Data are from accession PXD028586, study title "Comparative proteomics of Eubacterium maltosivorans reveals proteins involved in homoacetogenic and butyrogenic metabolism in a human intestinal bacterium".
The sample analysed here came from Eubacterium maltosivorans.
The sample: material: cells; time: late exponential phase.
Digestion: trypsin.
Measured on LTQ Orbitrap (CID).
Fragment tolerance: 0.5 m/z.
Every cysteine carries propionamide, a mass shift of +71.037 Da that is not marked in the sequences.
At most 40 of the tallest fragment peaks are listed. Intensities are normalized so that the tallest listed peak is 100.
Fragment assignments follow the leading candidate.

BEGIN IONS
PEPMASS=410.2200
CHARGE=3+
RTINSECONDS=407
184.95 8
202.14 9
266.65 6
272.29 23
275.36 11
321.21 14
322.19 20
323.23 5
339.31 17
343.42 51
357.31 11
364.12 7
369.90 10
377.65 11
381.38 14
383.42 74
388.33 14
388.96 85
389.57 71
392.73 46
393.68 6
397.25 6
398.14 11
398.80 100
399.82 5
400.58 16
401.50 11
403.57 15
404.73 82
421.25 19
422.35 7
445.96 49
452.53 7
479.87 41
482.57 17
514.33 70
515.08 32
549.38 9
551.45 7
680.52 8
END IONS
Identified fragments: y2 +M(ox)R = 322.19, y3 +V = 421.25, y4 +K = 549.38, y4²⁺ = 275.36, y6²⁺ +VE = 389.57, y7²⁺ +I = 445.96, y8²⁺ +H = 514.33, y8³⁺ = 343.42, b2 +SN = 202.14, b3 +H = 339.31, b5 +IV = 551.45, b6 +E = 680.52, b2-NH3 = 184.95, b3-H2O = 321.21, y3 M+1 = 422.35
Candidates, best first:
* SNHIVEKVM(ox)R (prob. 99%)
Modifications: oxidation on M9
Bond coverage: 7 of 9
From protein: 3-deoxy-7-phosphoheptulonate synthase (aroF, A0A4P9C9W5)
Observed mass: 1227.638 Da
Order not shown by the fragments: S1-N2, M9-R10